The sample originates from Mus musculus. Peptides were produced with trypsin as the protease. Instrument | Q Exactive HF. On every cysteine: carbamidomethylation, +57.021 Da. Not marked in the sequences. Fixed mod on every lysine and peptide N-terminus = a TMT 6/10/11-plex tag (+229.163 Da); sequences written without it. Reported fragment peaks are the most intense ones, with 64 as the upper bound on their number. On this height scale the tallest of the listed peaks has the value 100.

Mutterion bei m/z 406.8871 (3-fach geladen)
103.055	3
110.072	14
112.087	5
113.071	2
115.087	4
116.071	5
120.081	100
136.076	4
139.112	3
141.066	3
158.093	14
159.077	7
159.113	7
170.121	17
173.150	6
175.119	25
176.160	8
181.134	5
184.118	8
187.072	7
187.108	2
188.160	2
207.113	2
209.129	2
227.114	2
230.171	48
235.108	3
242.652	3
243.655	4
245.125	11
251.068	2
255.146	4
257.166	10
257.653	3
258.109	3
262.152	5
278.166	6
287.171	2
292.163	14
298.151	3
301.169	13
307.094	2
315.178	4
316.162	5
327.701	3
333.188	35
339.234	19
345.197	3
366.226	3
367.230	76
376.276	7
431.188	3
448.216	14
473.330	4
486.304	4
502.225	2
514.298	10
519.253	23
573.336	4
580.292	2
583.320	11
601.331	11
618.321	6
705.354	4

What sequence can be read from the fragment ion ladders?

Taking the precursor at m/z 406.8871 with its charge of 3+, we get a neutral mass of 1217.639 Da.

y series, read from the C-terminus, beginning at water plus a proton (19.018):
y1 175.119: +156.101 = R
y2 262.152: +87.033 = S
y3 333.188: +71.036 = A
y4 448.216: +115.028 = D
y5 519.253: +71.037 = A
y6 618.321: +99.068 = V
y7 705.354: +87.033 = S
Final y -> MH+: 513.29 = a gap that could be F + H, after taking off the terminal +229.16

b ions, from the N-terminus, starting at a proton (1.007):
b1 367.230: +366.223 = H with the terminal +229.16
b2 514.298: +147.068 = F
b3 601.331: +87.033 = S

With a calculated mass of 1217.636 Da, HFSVADASR is the matched peptide.

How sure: confident, 99%
Fragment assignments: 110.07 (imm. H), 112.09 (imm. R-NH3), 120.08 (imm. F), 141.07 (AS-H2O internal), 158.09 (y1-NH3), 159.08 (AS internal), 159.11 (SV-CO internal), 175.12 (y1), 184.12 (b1 2+), 187.07 (AD internal), 187.11 (SV internal), 207.11 (FS-CO internal), 230.17 (tag ion), 235.11 (FS internal), 245.13 (y2-NH3), 257.65 (b2 2+), 258.11 (ADA internal), 262.15 (y2), 292.16 (b3-H2O 2+), 301.17 (b3 2+), 315.18 (y3-H2O), 316.16 (y3-NH3), 333.19 (y3), 339.23 (a1), 367.23 (b1), 431.19 (y4-NH3), 448.22 (y4), 486.30 (a2), 502.23 (y5-NH3), 514.30 (b2), 519.25 (y5), 573.34 (a3), 583.32 (b3-H2O), 601.33 (b3), 618.32 (y6), 705.35 (y7)